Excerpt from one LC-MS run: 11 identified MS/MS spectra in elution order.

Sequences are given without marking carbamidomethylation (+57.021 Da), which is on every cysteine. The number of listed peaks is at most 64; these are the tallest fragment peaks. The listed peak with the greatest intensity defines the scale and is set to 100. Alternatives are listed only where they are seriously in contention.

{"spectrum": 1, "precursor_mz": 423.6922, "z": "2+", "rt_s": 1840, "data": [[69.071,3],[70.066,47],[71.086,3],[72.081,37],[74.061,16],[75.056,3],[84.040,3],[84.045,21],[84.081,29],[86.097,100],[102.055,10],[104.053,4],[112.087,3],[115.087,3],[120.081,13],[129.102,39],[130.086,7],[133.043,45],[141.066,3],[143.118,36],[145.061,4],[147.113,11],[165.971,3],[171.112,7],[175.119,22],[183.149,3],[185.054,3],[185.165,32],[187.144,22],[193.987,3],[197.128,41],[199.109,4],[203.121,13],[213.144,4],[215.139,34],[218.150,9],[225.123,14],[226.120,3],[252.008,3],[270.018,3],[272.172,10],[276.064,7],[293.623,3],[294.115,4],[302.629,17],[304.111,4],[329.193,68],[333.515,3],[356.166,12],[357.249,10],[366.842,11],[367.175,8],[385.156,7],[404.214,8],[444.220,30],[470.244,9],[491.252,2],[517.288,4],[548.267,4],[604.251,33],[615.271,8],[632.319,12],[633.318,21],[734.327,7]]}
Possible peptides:
#1 ELCDGPR, 0.99
Intensity explained: 49%
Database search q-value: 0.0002
Fragment assignments:
86.097 L/I immonium
329.193 y3
70.066 P immonium
133.043 C(cam) immonium
215.139 a2
604.251 y5
444.220 y4
175.119 y1
84.045 E-H2O immonium
302.629 y5++
225.123 b2-H2O
272.172 y2
102.055 a1
276.064 int(CD)
385.156 b3-H2O
294.115 y5-NH3++
293.623 y5-H2O++
112.087 R-NH3 immonium

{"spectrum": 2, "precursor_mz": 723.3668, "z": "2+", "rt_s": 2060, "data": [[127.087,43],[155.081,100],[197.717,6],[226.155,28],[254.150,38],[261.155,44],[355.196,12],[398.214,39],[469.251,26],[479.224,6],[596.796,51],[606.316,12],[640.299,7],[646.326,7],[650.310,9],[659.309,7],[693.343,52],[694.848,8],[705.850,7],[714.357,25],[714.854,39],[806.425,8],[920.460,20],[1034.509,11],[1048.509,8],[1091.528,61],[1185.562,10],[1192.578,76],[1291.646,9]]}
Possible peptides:
#1 GPVTGNNISHAHNK, 0.99
Intensity explained: 97%
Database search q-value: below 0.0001
Fragment assignments:
155.081 b2
1192.578 y11
1091.528 y10
693.343 y6
596.796 y11++
261.155 y2
127.087 a2
714.854 p-NH3++
398.214 y3
254.150 b3
226.155 a3
469.251 y4
714.357 p-H2O++
920.460 y8
355.196 b4
606.316 y5
1034.509 y9
1185.562 b12
650.310 b13++
1291.646 y12
694.848 y13++
806.425 y7
1048.509 b11
640.299 b7
646.326 y12++

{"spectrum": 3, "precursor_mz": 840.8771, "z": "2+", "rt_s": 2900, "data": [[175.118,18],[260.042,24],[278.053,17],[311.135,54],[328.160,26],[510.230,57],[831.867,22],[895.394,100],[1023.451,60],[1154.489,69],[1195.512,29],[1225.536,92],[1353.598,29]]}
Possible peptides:
#1 QAQQAMQSSTQDMAR, 0.90
Intensity explained: 88%
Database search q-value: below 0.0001
Fragment assignments:
895.394 y8
1225.536 y11
1154.489 y10
1023.451 y9
510.230 b5-NH3
311.135 b3-NH3
1353.598 y12
328.160 b3
831.867 p-H2O++
175.118 y1

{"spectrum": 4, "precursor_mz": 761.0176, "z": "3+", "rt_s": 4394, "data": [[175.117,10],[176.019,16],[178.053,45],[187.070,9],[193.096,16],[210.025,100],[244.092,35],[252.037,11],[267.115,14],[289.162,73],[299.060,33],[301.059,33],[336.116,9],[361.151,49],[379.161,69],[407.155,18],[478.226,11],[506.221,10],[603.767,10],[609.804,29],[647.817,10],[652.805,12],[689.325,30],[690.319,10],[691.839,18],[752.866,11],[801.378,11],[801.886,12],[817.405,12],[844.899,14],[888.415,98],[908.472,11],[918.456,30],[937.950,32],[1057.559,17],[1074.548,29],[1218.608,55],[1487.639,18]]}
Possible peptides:
#1 ADGYVSSGYYGSGVTKGEVDNR, 0.99
Intensity explained: 58%
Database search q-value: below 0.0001
Fragment assignments:
888.415 y17++
289.162 y2
379.161 a4
1218.608 y12
244.092 b3
937.950 y18++
689.325 y6
918.456 y8
1074.548 y10
609.804 y12++
407.155 b4
844.899 y16++
801.886 y15++ isotope
817.405 y7
478.226 a5
801.378 y15++
506.221 b5
175.117 y1
336.116 int(DGY)
187.070 b2

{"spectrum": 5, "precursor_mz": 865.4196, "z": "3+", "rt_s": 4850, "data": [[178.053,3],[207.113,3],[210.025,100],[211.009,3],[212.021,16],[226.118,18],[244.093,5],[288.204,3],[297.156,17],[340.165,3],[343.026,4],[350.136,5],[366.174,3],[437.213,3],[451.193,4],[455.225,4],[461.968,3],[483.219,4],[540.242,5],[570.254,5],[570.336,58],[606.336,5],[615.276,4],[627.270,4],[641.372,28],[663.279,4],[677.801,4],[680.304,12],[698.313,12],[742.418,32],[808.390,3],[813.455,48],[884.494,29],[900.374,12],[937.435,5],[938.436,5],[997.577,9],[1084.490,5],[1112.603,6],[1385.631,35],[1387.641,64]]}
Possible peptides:
#1 ENPQASAPQAADSSQDLAATAPGQLR, 0.90
Intensity explained: 51%
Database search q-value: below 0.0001
Fragment assignments:
570.336 y5
813.455 y8
742.418 y7
884.494 y9
641.372 y6
226.118 int(PQ)
297.156 int(PQA)
680.304 b7-H2O
698.313 b7
997.577 y10
1112.603 y11
244.093 b2
540.242 b5
570.254 int(PQAADS)
451.193 b4-H2O
483.219 int(PQAAD)
627.270 b6
455.225 int(PQASA)
288.204 y2

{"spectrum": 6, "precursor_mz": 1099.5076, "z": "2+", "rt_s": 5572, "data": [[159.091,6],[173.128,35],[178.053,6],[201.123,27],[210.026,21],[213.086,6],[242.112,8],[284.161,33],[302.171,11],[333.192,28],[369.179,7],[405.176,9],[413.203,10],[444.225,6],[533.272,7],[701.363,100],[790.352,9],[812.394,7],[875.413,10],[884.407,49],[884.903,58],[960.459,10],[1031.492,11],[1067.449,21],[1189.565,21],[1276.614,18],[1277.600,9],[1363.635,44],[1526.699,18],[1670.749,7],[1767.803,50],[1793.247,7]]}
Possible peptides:
#1 SITEPGSYSSGTAMQPAAEWK, 0.99
Intensity explained: 87%
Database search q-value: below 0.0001
Fragment assignments:
701.363 y6
884.903 y17++ isotope
1767.803 y17
884.407 y17++
1363.635 y13
173.128 a2
284.161 b3-H2O
333.192 y2
201.123 b2
1189.565 y11
1276.614 y12
1526.699 y14
1031.492 y9
302.171 b3
413.203 b4-H2O
960.459 y8
405.176 int(PGSY)
242.112 int(PGS)
812.394 y7-NH3
1670.749 y16
369.179 int(PAAE)
533.272 y4
444.225 y3-H2O
159.091 W immonium

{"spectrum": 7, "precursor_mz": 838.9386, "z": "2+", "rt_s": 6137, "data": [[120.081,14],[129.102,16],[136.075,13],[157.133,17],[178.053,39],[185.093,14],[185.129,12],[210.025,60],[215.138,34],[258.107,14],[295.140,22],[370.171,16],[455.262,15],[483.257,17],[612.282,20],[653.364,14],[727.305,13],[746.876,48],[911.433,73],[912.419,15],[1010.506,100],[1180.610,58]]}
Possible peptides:
#1 ALPSQGIVALDNGMYK, 0.90
Intensity explained: 65%
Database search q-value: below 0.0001
Fragment assignments:
1010.506 y9
911.433 y8
1180.610 y11
746.876 y14++
612.282 y5
157.133 a2
483.257 int(PSQGI)
129.102 y1-H2O
370.171 int(PSQG)
185.093 int(PS)
727.305 y6
136.075 Y immonium
185.129 b2

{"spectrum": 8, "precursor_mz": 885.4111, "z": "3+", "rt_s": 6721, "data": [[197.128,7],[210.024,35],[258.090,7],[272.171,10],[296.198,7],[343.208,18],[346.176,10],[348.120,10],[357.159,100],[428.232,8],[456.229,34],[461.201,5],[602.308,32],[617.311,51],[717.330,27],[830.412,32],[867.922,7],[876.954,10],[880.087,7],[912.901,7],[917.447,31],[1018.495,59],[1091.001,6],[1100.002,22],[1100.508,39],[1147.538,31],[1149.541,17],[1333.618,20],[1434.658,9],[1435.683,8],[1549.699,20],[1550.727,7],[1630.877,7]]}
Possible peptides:
#1 CPVVYDSVGKDTWETSLDCVAPR, 0.99
Intensity explained: 77%
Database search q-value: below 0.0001
Fragment assignments:
357.159 b3
1018.495 y9
1100.508 y19++ isotope
456.229 b4
602.308 y5
830.412 y7
917.447 y8
1147.538 y10
717.330 y6
1100.002 y19++
1333.618 y11
1549.699 y13
343.208 y3
1149.541 y20++
272.171 y2
1434.658 y12
428.232 a4
296.198 int(PVV)
197.128 int(PV)
912.901 b16++
258.090 b2
1091.001 y19-H2O++

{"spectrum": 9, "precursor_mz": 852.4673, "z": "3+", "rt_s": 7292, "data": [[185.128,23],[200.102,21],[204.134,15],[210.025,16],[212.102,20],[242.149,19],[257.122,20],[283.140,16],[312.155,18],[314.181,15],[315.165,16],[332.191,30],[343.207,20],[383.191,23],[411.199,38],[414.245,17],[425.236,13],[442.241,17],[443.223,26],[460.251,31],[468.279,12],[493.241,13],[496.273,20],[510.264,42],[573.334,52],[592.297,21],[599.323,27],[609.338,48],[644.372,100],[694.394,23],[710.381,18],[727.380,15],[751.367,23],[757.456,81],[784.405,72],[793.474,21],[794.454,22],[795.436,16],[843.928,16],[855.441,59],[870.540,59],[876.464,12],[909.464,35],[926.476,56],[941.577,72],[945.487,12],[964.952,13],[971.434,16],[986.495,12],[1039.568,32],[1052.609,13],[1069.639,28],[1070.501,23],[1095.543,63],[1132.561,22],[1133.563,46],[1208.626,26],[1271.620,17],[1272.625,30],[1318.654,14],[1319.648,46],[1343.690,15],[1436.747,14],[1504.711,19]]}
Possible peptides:
#1 ALPNAQVVTFETSQQALLALQQGK, 0.90
Intensity explained: 41%
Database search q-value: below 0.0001
Fragment assignments:
644.372 y6
757.456 y7
941.577 y9
870.540 y8
573.334 y5
609.338 int(PNAQVV)
510.264 int(PNAQV)
411.199 int(PNAQ)
460.251 y4
332.191 y3
1069.639 y10
443.223 y4-NH3
185.128 b2
694.394 b7
442.241 y4-H2O
315.165 y3-NH3
283.140 int(PNA)
314.181 y3-H2O
204.134 y2
1052.609 y10-NH3

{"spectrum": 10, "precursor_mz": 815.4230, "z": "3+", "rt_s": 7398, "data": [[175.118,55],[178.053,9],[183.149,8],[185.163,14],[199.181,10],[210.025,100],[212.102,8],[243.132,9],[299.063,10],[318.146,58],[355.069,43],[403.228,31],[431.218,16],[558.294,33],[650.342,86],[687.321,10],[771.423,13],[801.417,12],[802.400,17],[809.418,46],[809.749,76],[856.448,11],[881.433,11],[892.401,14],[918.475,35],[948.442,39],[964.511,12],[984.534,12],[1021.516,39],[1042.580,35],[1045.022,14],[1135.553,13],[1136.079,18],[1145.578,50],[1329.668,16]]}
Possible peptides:
#1 QAYREGRPIIDVALENTDLDR, 0.90
Intensity explained: 43%
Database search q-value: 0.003
Fragment assignments:
650.342 b11++
809.749 p-NH3+++
175.118 y1
1145.578 y10
809.418 p-H2O+++
1021.516 b18++
403.228 y3
431.218 b7++
687.321 b6-H2O
243.132 int(LE)

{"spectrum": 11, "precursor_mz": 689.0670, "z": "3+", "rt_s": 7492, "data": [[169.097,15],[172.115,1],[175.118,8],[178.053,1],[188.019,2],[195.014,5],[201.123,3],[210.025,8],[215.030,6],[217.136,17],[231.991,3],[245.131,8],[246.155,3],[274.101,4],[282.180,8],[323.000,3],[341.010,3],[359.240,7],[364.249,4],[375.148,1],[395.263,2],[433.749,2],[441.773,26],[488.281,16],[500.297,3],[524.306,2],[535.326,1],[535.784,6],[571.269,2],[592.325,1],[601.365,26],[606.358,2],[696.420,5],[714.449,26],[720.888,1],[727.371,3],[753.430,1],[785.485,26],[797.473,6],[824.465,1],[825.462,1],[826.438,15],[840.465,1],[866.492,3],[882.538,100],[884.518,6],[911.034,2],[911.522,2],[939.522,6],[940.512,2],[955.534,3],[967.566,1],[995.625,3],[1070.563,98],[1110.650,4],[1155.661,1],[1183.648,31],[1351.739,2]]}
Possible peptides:
#1 MIVRPVTSADLPALIELAR, 0.99
Intensity explained: 85%
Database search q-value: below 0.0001
Fragment assignments:
882.538 y8
1070.563 b10
1183.648 b11
785.485 y7
714.449 y6
441.773 y8++
601.365 y5
217.136 a2
488.281 y4
169.097 int(PA)
245.131 b2
175.118 y1
282.180 int(LPA)
359.240 y3
797.473 b7
535.784 b10++
696.420 b6
1110.650 y10
274.101 int(SAD)
500.297 b4
995.625 y9
246.155 y2
955.534 b9
866.492 b8-H2O
201.123 int(VT)
433.749 b8-H2O++
395.263 int(LPAL)
571.269 int(PVTSAD)
524.306 int(PALIE)
911.034 y17++
1351.739 b13
967.566 y18++
375.148 int(TSAD)
592.325 b11++

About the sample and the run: This one is from Pseudomonas aeruginosa PAO1. Sample conditions: strain: PAO1; material: cell lysate; medium: iron-starvation medium. The peptides come from proteins digested with trypsin. Acquired on Q Exactive.